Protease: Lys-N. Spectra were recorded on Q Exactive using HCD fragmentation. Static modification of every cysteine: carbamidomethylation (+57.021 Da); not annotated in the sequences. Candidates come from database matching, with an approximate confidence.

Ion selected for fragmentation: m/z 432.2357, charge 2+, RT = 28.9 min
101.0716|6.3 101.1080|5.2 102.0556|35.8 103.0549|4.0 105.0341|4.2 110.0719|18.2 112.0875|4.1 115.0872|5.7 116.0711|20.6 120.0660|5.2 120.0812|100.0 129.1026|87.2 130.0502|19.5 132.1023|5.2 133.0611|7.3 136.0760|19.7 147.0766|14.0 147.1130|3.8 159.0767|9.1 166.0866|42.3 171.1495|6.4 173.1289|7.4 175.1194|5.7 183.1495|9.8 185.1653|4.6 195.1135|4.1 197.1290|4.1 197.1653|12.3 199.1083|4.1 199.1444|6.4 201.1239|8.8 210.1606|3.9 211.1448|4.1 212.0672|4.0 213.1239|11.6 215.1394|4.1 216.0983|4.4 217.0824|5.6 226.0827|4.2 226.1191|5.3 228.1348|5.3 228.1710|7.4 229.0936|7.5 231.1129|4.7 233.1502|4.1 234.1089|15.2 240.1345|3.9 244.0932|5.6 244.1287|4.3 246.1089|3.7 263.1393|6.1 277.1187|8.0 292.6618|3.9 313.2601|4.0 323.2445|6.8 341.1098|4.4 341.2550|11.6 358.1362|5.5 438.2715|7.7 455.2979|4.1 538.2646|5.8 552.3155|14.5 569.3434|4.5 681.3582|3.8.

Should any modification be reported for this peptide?
No, nothing to report.

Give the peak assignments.
166.0866 -> y1 +F | 228.1710 -> b2 +KV | 341.2550 -> b3 +I | 455.2979 -> b4 +N | 569.3434 -> b5 +N | 277.1187 -> y2-H2O | 210.1606 -> b2-H2O | 211.1448 -> b2-NH3 | 323.2445 -> b3-H2O | 438.2715 -> b4-NH3 | 552.3155 -> b5-NH3 | 681.3582 -> b6-NH3 | 101.1080 -> a1 | 313.2601 -> a3 | 358.1362 -> NNE internal | 102.0556 -> immonium E | 120.0812 -> immonium F

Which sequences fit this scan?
{"KVINNEF": "confident"}

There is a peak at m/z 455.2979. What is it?
Peak at m/z 455.2979, assigned b4: the first 4 residues (KVIN), charge 1+.

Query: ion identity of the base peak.
m/z 120.0812 = immonium F; the immonium ion of phenylalanine.